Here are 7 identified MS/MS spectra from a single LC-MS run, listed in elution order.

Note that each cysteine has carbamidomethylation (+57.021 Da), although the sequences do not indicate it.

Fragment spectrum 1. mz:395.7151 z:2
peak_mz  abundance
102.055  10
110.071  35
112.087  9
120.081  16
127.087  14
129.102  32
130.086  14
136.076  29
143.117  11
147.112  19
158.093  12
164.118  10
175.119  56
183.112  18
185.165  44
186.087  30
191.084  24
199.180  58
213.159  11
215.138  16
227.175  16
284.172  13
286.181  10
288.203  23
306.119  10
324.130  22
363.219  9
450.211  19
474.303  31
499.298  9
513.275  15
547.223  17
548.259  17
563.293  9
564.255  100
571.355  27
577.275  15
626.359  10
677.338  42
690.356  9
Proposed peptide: ILNSMGR - 98%
Modifications: none
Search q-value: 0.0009
Residues the ladder does not order: S4-G6
Marked peaks:
- 112.087: Imm-R-NH3
- 158.093: y1-NH3
- 175.119: y1
- 199.180: a2
- 227.175: b2
- 450.211: y4
- 547.223: y5-NH3
- 564.255: y5
- 677.338: y6

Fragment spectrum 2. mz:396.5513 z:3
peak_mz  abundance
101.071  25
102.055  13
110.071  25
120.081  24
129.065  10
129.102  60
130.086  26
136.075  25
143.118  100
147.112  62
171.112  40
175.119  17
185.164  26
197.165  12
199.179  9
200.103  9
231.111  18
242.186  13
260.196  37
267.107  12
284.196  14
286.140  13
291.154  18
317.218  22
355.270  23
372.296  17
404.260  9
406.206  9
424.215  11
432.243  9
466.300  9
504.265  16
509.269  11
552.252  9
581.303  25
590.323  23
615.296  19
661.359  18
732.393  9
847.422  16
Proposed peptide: GLGLDAAGETRK - 99%
Modifications: none
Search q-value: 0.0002
Residues the ladder does not order: G1-L2, G3-L4, G8-E9, T10-R11
Marked peaks:
- 102.055: Imm-E
- 129.102: y1-H2O
- 130.086: y1-NH3
- 143.118: a2
- 147.112: y1
- 171.112: b2
- 200.103: int. AAG
- 284.196: int. LGL
- 286.140: int. GLD
- 404.260: y3
- 424.215: y8^2
- 509.269: y10^2
- 590.323: y5
- 661.359: y6
- 732.393: y7
- 847.422: y8

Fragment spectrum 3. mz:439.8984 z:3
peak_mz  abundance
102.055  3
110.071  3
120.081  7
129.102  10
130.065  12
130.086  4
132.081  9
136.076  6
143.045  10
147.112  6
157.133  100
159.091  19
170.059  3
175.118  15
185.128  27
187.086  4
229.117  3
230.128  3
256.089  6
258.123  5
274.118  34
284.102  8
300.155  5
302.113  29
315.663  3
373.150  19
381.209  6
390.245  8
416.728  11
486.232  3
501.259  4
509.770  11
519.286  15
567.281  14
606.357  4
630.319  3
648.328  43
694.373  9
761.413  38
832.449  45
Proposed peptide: ALDWAIEESKR - 99%
Modifications: none
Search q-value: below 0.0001
Residues the ladder does not order: A1-L2, S9-K10
Marked peaks:
- 102.055: Imm-E
- 157.133: a2
- 159.091: Imm-W
- 175.118: y1
- 185.128: b2
- 229.117: int. LD
- 230.128: int. WA-CO
- 258.123: int. WA
- 274.118: int. DW-CO
- 300.155: b3
- 302.113: int. DW
- 315.663: y5-H2O^2
- 373.150: int. DWA
- 381.209: y6^2
- 390.245: y3
- 416.728: y7^2
- 486.232: b4
- 501.259: y8-NH3^2
- 509.770: y8^2
- 519.286: y4
- 567.281: y9^2
- 630.319: y5-H2O
- 648.328: y5
- 761.413: y6
- 832.449: y7

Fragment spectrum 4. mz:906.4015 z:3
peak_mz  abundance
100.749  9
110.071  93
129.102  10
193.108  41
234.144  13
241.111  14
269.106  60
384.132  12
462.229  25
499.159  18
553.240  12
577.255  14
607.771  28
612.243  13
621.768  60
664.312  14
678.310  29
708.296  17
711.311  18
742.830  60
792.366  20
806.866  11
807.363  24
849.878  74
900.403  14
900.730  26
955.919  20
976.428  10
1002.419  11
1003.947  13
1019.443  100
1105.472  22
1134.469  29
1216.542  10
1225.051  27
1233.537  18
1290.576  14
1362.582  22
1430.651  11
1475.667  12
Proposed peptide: HMDDLVGHAEHLEVDPDVMDNNSK - 99%
Modifications: none
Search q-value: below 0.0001
Residues the ladder does not order: G7-A9, P16-D17, S23-K24
Marked peaks:
- 110.071: Imm-H
- 129.102: y1-H2O
- 234.144: y2
- 241.111: a2
- 269.106: b2
- 384.132: b3
- 462.229: y4
- 499.159: b4
- 553.240: b10^2
- 577.255: y5
- 612.243: b5
- 621.768: b11^2
- 678.310: b12^2
- 708.296: y6
- 711.311: b6
- 742.830: b13^2
- 792.366: b14^2
- 806.866: y14^2
- 807.363: y7
- 849.878: b15^2
- 900.403: precursor-H2O^3
- 900.730: precursor-NH3^3
- 955.919: b17^2
- 976.428: b9
- 1002.419: y9-NH3
- 1003.947: y18^2
- 1019.443: y9
- 1105.472: b10
- 1134.469: y10
- 1216.542: y22-NH3^2
- 1225.051: y22^2
- 1233.537: y11
- 1290.576: y23^2
- 1362.582: y12
- 1475.667: y13

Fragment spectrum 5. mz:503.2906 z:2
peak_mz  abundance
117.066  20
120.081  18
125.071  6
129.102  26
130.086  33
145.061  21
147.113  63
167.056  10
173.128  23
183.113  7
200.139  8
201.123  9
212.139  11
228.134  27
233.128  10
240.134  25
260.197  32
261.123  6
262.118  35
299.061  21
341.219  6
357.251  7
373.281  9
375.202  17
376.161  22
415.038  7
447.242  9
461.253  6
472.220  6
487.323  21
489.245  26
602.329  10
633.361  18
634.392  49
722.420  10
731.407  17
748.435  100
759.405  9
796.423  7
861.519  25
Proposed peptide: GSLNFNIIK - 99%
Modifications: none
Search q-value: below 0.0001
Residues the ladder does not order: G1-S2
Marked peaks:
- 117.066: a2
- 120.081: Imm-F
- 129.102: y1-H2O
- 130.086: y1-NH3
- 145.061: b2
- 147.113: y1
- 173.128: int. SL-CO
- 183.113: int. SL-H2O
- 200.139: int. LN-CO
- 201.123: int. SL
- 228.134: int. LN
- 240.134: b3-H2O
- 260.197: y2
- 262.118: int. NF
- 341.219: int. NII
- 373.281: y3
- 375.202: int. LNF
- 376.161: int. NFN
- 487.323: y4
- 489.245: int. LNFN
- 634.392: y5
- 731.407: y6-NH3
- 748.435: y6
- 861.519: y7

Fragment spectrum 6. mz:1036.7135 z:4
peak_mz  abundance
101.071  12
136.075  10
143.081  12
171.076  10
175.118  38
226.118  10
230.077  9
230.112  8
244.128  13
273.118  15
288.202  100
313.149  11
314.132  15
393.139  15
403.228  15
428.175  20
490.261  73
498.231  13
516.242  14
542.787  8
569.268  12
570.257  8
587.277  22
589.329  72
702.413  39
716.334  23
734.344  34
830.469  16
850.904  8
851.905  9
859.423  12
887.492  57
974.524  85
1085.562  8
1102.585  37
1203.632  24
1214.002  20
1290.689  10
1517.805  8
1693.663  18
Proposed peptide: AATSGQAFPQAVFDHWEM[+15.9949]M[+15.9949]SSDPTDNSTQSGQIVSDIR - 90%
Modifications: oxidation on M18 and oxidation on M19
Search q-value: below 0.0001
Residues the ladder does not order: S4-Q6, P9-D22, P23-S27
Marked peaks:
- 101.071: Imm-Q
- 143.081: b2
- 175.118: y1
- 226.118: b3-H2O
- 230.077: int. DN
- 230.112: int. TQ
- 244.128: b3
- 273.118: int. SGQ
- 288.202: y2
- 313.149: b4-H2O
- 314.132: int. DPT
- 403.228: y3
- 428.175: int. PTDN
- 490.261: y4
- 498.231: b6-H2O
- 516.242: b6
- 542.787: y10-H2O^2
- 569.268: b7-H2O
- 587.277: b7
- 589.329: y5
- 702.413: y6
- 716.334: b8-H2O
- 734.344: b8
- 830.469: y7
- 850.904: y16-NH3^2
- 859.423: y16^2
- 887.492: y8
- 974.524: y9
- 1085.562: y10-NH3
- 1102.585: y10
- 1203.632: y11
- 1214.002: b22^2

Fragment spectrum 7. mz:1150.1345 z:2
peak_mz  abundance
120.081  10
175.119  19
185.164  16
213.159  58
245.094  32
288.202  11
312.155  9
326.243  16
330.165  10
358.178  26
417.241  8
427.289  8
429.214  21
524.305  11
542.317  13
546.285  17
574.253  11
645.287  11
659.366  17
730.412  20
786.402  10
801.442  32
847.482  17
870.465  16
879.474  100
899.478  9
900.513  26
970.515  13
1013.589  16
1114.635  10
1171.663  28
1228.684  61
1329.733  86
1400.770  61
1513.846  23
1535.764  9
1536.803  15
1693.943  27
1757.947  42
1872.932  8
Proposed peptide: VLITDPM[+15.9949]LATGGTIVAALEELR - 99%
Modifications: oxidation on M7
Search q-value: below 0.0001
Residues the ladder does not order: V1-L2, P6-M7
Marked peaks:
- 175.119: y1
- 185.164: a2
- 213.159: b2
- 245.094: int. PM[+15.9949]
- 288.202: y2
- 312.155: int. ITD-H2O
- 326.243: b3
- 330.165: int. ITD
- 358.178: int. PM[+15.9949]L
- 417.241: y3
- 427.289: b4
- 429.214: int. PM[+15.9949]LA
- 524.305: b5-H2O
- 542.317: b5
- 546.285: y4
- 659.366: y5
- 730.412: y6
- 786.402: b7
- 801.442: y7
- 870.465: y17-H2O^2
- 879.474: y17^2
- 899.478: b8
- 900.513: y8
- 970.515: b9
- 1013.589: y9
- 1114.635: y10
- 1171.663: y11
- 1228.684: y12
- 1329.733: y13
- 1400.770: y14
- 1513.846: y15
- 1693.943: y17-CH4SO
- 1757.947: y17

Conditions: Taxonomy: Marchantia polymorpha. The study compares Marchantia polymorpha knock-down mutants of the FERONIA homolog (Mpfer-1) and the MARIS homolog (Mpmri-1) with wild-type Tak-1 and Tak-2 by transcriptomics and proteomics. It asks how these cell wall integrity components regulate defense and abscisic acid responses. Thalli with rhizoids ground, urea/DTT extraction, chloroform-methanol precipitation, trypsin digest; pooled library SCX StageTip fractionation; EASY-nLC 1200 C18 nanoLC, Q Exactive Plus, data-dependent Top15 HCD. Sample conditions: run type: fraction series; material: thallus with rhizoids; pooled conditions: Tak-1, Tak-2, Mpfer-1, Mpmri-1; extract: strong cation exchange fractionation; fraction: SCX fraction 8. Digestion of the proteins employed trypsin. Spectra from Q Exactive Plus, fragmentation method HCD.